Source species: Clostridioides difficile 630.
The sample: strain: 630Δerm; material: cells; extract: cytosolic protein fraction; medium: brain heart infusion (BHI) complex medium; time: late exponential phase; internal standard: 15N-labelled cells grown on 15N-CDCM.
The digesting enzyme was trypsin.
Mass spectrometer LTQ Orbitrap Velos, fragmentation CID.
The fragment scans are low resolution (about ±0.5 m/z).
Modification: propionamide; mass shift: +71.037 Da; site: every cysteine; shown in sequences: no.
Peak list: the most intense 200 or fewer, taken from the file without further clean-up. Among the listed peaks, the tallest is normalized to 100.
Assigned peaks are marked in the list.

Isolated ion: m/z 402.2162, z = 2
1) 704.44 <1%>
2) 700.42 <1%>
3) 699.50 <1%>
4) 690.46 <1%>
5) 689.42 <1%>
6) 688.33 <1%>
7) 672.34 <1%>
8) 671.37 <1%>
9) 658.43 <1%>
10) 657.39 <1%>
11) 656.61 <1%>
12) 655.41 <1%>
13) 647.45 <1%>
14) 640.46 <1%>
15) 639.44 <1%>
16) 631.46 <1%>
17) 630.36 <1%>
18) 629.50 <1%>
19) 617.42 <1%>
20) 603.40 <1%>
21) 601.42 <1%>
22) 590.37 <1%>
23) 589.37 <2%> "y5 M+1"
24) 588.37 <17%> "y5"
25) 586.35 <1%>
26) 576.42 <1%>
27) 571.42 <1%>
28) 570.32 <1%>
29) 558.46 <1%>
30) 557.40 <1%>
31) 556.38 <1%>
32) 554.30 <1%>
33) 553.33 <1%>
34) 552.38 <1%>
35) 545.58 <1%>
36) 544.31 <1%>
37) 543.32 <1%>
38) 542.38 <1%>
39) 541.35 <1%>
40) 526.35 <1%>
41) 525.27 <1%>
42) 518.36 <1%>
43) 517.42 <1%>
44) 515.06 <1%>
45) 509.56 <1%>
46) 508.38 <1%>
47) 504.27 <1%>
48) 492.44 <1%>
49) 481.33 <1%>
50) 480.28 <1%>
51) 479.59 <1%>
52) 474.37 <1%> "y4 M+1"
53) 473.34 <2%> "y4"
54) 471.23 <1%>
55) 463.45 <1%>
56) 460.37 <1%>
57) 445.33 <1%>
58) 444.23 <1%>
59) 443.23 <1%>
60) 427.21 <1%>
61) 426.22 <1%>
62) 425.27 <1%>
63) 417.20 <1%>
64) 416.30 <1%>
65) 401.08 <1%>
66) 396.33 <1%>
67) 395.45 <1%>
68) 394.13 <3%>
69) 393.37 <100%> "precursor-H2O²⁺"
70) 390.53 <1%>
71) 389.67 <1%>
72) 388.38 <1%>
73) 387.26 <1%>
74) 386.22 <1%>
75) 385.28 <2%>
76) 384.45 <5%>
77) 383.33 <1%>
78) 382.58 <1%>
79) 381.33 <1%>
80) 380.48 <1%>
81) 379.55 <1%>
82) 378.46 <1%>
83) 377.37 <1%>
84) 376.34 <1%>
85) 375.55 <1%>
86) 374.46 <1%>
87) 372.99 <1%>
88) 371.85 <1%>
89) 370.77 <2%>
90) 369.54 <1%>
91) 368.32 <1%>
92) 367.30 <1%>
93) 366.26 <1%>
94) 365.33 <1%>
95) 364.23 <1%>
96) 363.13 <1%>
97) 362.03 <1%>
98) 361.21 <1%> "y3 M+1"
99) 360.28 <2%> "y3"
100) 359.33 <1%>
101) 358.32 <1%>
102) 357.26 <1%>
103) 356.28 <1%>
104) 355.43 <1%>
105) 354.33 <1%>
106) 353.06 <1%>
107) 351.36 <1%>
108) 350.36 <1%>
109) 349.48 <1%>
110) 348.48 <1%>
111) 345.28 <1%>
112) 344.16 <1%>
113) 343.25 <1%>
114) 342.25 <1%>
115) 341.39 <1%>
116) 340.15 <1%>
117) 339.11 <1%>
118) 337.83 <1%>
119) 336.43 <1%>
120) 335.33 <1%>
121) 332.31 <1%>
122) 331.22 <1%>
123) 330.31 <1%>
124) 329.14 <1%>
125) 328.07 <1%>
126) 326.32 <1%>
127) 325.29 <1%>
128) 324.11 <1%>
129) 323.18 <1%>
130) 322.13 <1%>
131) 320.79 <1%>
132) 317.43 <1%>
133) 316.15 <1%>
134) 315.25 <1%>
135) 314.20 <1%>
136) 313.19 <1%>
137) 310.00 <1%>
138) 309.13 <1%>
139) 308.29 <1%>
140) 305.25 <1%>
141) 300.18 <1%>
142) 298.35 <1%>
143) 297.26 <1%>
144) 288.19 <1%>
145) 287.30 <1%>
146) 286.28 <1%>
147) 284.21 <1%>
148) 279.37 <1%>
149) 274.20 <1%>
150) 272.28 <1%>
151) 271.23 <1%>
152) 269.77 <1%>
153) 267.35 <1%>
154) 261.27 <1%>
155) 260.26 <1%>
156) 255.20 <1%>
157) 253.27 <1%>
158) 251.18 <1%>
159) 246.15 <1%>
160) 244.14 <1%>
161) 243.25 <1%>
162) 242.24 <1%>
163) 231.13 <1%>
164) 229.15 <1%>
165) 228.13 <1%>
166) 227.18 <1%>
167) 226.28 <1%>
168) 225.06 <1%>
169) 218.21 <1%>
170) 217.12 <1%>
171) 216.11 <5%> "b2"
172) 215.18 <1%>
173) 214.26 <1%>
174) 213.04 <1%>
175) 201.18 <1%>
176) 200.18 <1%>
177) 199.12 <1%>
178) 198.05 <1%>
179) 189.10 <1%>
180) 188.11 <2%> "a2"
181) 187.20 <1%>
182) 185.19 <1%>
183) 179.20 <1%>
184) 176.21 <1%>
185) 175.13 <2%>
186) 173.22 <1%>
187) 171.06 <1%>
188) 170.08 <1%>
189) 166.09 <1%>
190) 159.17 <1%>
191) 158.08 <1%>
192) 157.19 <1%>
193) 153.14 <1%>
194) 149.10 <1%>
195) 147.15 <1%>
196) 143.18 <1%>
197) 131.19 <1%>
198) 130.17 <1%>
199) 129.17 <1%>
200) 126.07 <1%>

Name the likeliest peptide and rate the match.
NTDIVNK
Confidence: 99%

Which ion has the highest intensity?
The peak at m/z 393.37 belongs to precursor-H2O²⁺, i.e. the whole peptide after loss of water.

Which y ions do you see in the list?
y3, y4 and y5.

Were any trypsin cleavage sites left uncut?
Missed cleavages: none.

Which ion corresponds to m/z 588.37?
m/z 588.37 represents y5, namely the last 5 residues (DIVNK), charge 1+.